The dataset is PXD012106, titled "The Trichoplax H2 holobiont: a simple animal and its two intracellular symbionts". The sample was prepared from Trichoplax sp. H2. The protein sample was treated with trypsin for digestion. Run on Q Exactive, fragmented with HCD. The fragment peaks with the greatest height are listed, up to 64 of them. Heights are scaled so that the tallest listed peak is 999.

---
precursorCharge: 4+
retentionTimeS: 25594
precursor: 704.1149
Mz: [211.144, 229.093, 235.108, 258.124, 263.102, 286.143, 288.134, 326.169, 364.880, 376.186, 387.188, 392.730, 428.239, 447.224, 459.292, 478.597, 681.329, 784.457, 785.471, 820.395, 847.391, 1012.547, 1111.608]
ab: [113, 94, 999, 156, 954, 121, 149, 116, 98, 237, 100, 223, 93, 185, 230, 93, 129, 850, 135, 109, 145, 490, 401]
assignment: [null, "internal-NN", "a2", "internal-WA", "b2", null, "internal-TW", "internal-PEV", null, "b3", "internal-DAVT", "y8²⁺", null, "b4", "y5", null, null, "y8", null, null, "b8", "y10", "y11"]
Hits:
- DFIAAAEEVDAVTWALVNNPEVAAGLK | good
Modifications: none
Chemical formula: C127H197N31O41
Precursor error: +0.8 ppm
Share of listed intensity explained: 86%
Bond coverage: 8 of 26
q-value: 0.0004
Protein: Protein disulfide-isomerase (TRIADDRAFT_52862, B3RMN2)
Observed mass: 2812.430 Da